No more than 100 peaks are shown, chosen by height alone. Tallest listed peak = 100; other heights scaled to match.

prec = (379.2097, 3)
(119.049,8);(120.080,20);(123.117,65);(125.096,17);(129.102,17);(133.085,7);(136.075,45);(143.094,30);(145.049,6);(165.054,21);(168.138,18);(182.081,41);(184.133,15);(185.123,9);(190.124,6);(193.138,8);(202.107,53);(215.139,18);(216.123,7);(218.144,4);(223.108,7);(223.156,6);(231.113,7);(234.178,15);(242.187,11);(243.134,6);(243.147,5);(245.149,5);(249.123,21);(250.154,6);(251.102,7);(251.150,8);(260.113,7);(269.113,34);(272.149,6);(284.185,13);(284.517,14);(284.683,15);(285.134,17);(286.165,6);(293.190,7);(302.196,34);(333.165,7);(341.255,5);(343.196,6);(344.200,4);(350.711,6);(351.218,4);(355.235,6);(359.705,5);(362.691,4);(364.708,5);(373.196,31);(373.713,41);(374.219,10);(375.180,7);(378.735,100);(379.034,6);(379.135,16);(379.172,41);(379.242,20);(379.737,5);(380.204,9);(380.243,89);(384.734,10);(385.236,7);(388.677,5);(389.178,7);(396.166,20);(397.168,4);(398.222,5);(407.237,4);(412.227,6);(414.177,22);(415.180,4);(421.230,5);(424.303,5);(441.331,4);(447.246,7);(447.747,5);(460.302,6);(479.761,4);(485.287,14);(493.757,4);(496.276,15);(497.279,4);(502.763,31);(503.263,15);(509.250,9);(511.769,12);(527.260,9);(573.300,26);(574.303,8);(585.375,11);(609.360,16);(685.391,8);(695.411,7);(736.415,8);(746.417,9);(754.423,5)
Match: LEFHIKVSY
How sure: 0.99
Share of listed intensity explained: 30%
Bond coverage: 7 of 8
Residues the ladder does not order: K6-V7
Peak annotations:
y1 182.081
y2 269.113
y4 496.276
y5 609.360
y6 746.417
y6^2 373.713
y7^2 447.246
y8^2 511.769
b2 243.134
b4 527.260
y2-H2O 251.102
y6-H2O^2 364.708
y8-H2O^2 502.763
b4-H2O 509.250
a2 215.139
int IKV 341.255
int HIK 379.242
int EFH-H2O 396.166
int EFH 414.177
imm. F 120.080
imm. Y 136.075
y6^2+i 374.219
int EFH-H2O+i 397.168
int EFH+i 415.180
y7^2+i 447.747
y4+i 497.279
y8-H2O^2+i 503.263

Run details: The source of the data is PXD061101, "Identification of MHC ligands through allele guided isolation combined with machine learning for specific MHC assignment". The material is from Homo sapiens. Conditions of this sample: strain: LP-1; material: cell line MHC class I immunopeptides; extract: 35% acetonitrile C18 elution. Protease treatment was omitted before the peptides were measured. Instrument: Q Exactive, HCD.